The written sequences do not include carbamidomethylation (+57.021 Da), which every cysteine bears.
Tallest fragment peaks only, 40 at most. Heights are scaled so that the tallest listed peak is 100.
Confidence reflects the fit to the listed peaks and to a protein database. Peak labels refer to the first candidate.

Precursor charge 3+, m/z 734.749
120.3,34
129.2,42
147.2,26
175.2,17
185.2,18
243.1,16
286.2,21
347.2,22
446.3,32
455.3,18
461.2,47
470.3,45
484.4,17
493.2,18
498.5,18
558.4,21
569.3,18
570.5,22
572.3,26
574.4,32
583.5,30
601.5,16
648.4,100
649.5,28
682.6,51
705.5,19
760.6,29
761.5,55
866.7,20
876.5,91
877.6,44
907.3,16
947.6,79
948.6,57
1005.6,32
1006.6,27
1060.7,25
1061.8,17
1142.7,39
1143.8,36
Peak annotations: y1 +K = 147.2, y3 +SI = 347.2, y4 +V = 446.3, y6 +SD = 648.4, y7 +L = 761.5, y8 +D = 876.5, y9 +A = 947.6, y10 +L = 1060.7, b4 = 470.3, b5 +V = 569.3, b6 +L = 682.6, b8 +PS = 866.7, b10 +FE = 1142.7, y1-H2O = 129.2, Imm-F = 120.3, y6 isotope = 649.5, y8 isotope = 877.6, y9 isotope = 948.6, y10 isotope = 1061.8
Call: VKLEVLPSFELADLSDVSIK - 99%
Mods: none
Elemental formula: C101H168N22O32
Theoretical neutral mass: 2201.2195 Da
Explained intensity: 62%
Cleavages seen: 12 of 19
Source protein: Trigger factor (tig, A9W5F4)
Protein's organism: Methylorubrum extorquens
Measured neutral mass: 2201.225 Da
Residues the ladder does not order: V1-E4, P7-S8, F9-E10, S15-D16, S18-I19

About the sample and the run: The sample material stems from Methylorubrum extorquens PA1. The sample: strain: PA1; material: bacterial cells. Proteolysis: trypsin. Setup: Orbitrap Fusion, HCD. MS2 resolution: low (0.5 m/z tolerance).